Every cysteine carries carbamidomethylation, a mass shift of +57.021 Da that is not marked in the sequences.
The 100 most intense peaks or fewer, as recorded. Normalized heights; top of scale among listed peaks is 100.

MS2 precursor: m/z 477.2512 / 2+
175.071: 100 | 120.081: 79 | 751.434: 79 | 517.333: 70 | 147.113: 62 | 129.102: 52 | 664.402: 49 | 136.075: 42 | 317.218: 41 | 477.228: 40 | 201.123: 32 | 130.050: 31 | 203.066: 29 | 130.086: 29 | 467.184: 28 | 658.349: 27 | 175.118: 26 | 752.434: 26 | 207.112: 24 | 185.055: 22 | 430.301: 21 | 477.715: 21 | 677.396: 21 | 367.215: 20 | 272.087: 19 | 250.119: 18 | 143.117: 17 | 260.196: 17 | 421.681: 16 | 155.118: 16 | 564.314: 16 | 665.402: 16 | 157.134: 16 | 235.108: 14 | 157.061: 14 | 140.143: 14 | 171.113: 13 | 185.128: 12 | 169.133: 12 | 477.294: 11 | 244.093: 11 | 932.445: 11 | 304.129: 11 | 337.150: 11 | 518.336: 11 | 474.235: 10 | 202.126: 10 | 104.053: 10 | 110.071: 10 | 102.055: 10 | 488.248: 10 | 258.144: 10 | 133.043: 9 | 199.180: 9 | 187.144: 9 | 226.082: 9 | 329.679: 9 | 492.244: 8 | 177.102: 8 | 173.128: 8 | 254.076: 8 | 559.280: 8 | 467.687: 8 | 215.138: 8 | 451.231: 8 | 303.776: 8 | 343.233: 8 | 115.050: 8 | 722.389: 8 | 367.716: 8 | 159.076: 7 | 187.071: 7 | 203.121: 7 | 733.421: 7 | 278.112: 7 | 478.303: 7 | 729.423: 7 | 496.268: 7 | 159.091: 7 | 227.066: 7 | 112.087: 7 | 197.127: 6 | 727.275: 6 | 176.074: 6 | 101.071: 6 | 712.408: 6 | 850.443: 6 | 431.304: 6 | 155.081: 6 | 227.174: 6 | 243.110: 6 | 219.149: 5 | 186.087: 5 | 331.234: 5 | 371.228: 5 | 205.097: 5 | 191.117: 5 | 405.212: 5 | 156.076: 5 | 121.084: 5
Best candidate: DSSFSIGLK (99%)
Elemental formula: C42H68N10O15; Intensity explained: 55%; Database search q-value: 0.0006; Measured neutral mass: 952.488 Da; Residues whose order the peaks leave open: D1-S2
Marked peaks: 120.08 F immonium | 121.08 F immonium iso1 | 129.10 y1-H2O | 130.09 y1-NH3 | 143.12 IG-CO internal | 147.11 y1 | 171.11 IG internal | 173.13 SI-CO internal | 175.07 a2 | 176.07 a2 iso1 | 185.06 b2-H2O | 201.12 SI internal | 202.13 SI internal iso1 | 203.07 b2 | 207.11 SF-CO internal | 235.11 SF internal | 258.14 SIG internal | 260.20 y2 | 272.09 b3-H2O | 317.22 y3 | 367.22 y7-H2O²⁺ | 367.72 y7-H2O²⁺ iso1 | 371.23 SIGL internal | 405.21 FSIG internal | 430.30 y4 | 431.30 y4 iso1 | 517.33 y5 | 518.34 y5 iso1 | 664.40 y6 | 665.40 y6 iso1 | 733.42 y7-H2O | 751.43 y7 | 752.43 y7 iso1

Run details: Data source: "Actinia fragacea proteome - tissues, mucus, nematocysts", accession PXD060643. The sample derives from Actinia fragacea. Sample details: material: nematocysts; extract: SDT buffer protein extract, trypsin digest. Protease: trypsin. MS used: Q Exactive HF.